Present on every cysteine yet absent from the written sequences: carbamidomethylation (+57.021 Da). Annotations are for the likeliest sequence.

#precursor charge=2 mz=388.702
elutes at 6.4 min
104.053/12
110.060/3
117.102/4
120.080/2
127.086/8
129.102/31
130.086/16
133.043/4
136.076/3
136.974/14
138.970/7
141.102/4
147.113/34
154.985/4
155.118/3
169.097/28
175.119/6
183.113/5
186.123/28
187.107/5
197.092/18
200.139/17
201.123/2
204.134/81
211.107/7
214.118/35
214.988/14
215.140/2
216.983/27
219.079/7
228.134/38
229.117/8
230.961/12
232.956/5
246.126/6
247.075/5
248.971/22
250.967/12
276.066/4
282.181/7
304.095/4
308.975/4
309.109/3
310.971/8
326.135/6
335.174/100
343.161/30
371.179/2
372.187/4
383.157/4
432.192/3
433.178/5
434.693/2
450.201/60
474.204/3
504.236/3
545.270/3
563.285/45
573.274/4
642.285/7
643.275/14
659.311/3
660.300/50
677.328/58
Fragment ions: 147.113: y1 +K, 204.134: y2 +G, 335.174: y3 +M, 450.201: y4 +D, 563.285: y5 +L, 677.328: y6 +N, 214.118: b2 +VN, 573.274: b5 +LDM, 129.102: y1-18, 130.086: y1-17, 187.107: y2-17, 432.192: y4-18, 433.178: y4-17, 545.270: y5-18, 659.311: y6-18, 660.300: y6-17, 197.092: b2-17, 186.123: a2, 200.139: int(NL-28), 201.123: int(LD-28), 219.079: int(DM-28), 228.134: int(NL), 229.117: int(LD), 247.075: int(DM), 304.095: int(DMG), 343.161: int(NLD), 474.204: int(NLDM), 104.053: imm. M
Sequence: VNLDMGK
Probability: 99%
Bond coverage: 6 of 6 | Observed mass: 775.389 Da

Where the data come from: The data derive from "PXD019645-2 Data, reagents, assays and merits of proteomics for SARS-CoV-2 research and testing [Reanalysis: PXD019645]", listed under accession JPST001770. Digestion enzyme: trypsin. For these measurements the instrument was Orbitrap Fusion Lumos.